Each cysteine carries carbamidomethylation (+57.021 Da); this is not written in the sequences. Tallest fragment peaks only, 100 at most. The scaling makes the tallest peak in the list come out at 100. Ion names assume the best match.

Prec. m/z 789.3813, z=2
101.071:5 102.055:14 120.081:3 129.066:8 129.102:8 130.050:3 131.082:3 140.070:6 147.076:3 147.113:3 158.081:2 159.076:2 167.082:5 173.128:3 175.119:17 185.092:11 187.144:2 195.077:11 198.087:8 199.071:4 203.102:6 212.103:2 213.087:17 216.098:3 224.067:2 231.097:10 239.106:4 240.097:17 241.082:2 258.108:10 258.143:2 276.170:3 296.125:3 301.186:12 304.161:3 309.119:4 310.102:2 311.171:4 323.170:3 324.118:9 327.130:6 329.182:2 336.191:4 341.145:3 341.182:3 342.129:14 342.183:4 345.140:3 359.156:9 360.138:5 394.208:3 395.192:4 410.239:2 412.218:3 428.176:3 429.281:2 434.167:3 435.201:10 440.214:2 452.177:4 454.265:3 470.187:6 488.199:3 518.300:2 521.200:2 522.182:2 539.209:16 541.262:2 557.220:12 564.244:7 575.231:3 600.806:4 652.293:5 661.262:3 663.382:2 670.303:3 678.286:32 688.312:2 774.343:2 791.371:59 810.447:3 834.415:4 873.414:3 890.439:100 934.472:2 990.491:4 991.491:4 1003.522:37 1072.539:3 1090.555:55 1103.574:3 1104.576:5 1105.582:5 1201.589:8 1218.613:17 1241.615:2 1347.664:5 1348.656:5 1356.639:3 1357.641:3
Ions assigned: 101.071 imm. Q; 102.055 a1; 175.119 y1; 198.087 int QS-H2O; 203.102 a2; 213.087 b2-H2O; 216.098 int QS; 231.097 b2; 240.097 int EQ-H2O; 258.108 int EQ; 304.161 y2; 311.171 int QSI-H2O; 327.130 int EQS-H2O; 329.182 int QSI; 341.145 int TEQ-H2O; 342.129 b3-H2O; 345.140 int EQS; 359.156 int TEQ; 360.138 b3; 435.201 y3; 470.187 b4-H2O; 488.199 b4; 557.220 b5-H2O; 564.244 y4; 575.231 b5; 600.806 y10-H2O++; 661.262 y5-NH3; 670.303 b6-H2O; 678.286 y5; 688.312 b6; 774.343 y6-NH3; 791.371 y6; 873.414 y7-NH3; 890.439 y7; 1003.522 y8; 1072.539 y9-H2O; 1090.555 y9; 1201.589 y10-NH3; 1218.613 y10; 1347.664 y11; 1348.656 y11 isotope
Best candidate: ETEQSIVLNEMER
Estimated probability: 0.99
Other candidates: none found
Modified residues: none; Molecular formula: C64H108N18O26S; Monoisotopic mass: 1576.7403 Da; Cleavages seen: 11 of 12; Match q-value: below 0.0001; Observed mass: 1576.748 Da; Stretches of unproven order: E1-T2

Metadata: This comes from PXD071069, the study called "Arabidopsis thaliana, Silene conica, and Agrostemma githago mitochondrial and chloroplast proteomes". Sample conditions: organism: Arabidopsis thaliana; strain: Col-0; material: purified chloroplasts from rosette leaves; time: about 9 weeks after sowing; medium: potting mix, short day (10 h light); extract: PreOmics iST lysis, S-trap tryptic digest. The peptides come from proteins digested with trypsin. Tandem mass spectra were obtained on Q Exactive HF by means of HCD fragmentation.